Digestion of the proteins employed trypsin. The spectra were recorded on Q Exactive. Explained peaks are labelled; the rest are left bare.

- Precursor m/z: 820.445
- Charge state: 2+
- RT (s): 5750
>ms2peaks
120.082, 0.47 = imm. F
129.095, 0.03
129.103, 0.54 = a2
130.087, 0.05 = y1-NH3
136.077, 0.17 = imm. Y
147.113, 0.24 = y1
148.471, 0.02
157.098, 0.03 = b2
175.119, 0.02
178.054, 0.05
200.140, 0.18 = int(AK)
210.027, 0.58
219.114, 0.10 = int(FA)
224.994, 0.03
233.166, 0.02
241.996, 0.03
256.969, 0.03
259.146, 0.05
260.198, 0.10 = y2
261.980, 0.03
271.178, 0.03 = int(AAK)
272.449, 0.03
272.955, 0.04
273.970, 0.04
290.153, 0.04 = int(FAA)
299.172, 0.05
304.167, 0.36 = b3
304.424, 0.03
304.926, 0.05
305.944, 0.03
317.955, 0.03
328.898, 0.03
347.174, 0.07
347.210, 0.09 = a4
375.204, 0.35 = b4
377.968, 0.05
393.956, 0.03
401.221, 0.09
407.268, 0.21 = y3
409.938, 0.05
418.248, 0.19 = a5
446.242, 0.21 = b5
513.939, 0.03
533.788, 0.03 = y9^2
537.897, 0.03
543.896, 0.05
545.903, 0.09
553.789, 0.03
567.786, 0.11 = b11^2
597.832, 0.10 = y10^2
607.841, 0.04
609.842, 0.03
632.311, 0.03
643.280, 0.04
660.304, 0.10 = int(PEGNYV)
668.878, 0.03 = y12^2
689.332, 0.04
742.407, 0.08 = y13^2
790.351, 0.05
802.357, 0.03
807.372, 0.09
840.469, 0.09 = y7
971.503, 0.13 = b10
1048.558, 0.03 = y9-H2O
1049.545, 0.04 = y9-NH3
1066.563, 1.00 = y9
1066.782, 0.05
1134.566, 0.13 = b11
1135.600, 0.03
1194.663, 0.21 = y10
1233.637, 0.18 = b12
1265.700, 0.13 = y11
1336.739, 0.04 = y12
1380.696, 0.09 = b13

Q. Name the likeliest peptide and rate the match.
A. GVFAAKPEGNYVFIK
ID confidence: high